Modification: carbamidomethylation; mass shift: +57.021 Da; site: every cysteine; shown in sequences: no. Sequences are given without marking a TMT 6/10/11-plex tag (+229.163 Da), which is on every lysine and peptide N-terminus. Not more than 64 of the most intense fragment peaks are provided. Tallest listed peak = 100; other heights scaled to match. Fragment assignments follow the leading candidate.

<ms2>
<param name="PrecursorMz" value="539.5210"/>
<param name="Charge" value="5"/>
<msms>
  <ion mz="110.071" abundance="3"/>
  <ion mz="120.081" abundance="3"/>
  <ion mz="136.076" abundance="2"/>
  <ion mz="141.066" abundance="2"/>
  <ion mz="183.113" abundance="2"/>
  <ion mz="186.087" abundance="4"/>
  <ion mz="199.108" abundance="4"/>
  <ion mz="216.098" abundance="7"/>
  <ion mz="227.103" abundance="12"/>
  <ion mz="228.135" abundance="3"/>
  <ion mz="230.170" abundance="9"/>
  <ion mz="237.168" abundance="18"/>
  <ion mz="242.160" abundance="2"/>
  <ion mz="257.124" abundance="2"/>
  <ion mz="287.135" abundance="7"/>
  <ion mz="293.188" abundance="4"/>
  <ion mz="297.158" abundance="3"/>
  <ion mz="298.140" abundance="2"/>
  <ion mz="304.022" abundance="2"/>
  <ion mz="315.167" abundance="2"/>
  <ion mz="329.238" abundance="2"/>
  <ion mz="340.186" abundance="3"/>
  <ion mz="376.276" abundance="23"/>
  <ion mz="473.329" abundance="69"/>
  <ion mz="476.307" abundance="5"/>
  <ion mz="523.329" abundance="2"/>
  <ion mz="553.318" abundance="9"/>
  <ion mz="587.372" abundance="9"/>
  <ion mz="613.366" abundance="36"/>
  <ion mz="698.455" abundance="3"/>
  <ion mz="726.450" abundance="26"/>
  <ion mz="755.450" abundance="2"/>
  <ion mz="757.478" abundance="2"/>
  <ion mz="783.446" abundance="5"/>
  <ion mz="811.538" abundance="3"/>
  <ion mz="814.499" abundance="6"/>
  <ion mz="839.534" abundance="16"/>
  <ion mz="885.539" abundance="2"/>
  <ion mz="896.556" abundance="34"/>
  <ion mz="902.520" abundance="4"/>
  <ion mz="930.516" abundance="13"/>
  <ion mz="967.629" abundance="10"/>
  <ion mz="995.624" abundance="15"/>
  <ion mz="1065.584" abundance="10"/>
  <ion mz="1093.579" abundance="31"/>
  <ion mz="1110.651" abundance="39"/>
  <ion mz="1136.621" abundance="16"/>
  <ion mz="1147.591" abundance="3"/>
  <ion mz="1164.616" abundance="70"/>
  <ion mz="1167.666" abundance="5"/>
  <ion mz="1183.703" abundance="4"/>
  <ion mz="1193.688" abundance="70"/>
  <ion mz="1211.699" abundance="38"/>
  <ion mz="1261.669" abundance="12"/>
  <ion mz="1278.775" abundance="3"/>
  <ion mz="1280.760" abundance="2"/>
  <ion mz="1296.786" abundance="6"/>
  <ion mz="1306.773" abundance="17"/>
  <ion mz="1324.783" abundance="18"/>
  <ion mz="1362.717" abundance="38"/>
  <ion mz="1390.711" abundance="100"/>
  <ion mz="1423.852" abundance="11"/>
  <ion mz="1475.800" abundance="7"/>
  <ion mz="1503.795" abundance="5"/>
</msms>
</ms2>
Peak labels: 376.276 (y1+), 473.329 (y2+), 237.168 (y2++), 587.372 (y3+), 757.478 (y5+), 814.499 (y6+), 885.539 (y7+), 329.238 (b1+), 476.307 (b2+), 613.366 (b3+), 726.450 (b4+), 839.534 (b5+), 896.556 (b6+), 995.624 (b7+), 1110.651 (b8+), 1211.699 (b9+), 1324.783 (b10+), 1423.852 (b11+), 1193.688 (b9-H2O+), 1306.773 (b10-H2O+), 698.455 (a4+), 811.538 (a5+), 967.629 (a7+), 1183.703 (a9+), 1296.786 (a10+), 186.087 (internal-NA), 216.098 (internal-TN), 228.135 (internal-LN), 257.124 (internal-NAA), 287.135 (internal-TNA), 297.158 (internal-VTN-H2O), 315.167 (internal-VTN), 110.071 (imm(H)), 120.081 (imm(F)), 230.170 (intact tag)
Putative IDs:
#1 VFHLLGVDTLVVTNAAGGLNPK (confidence 99%)
Modified residues: only the fixed ones
Molecular formula: C118[13C]8H207N29[15N]2O33
Calculated mass: 2692.5682 Da
Precursor error: +0.2 ppm
Intensity explained: 59%
Cleavages seen: 17 of 21
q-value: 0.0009
Precursor neutral mass: 2692.569 Da
Residues the ladder does not order: V12-A15, G18-L19

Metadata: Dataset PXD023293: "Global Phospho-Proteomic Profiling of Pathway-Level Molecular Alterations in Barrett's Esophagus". Source species: Homo sapiens. Conditions of this sample: material: esophageal biopsy; multiplexed: Barrett's esophagus, paired adjacent normal and non-Barrett's control biopsies. For digestion, trypsin was used. Recorded on Q Exactive HF-X. The software merged each recognised isotope cluster into one peak at charge 1.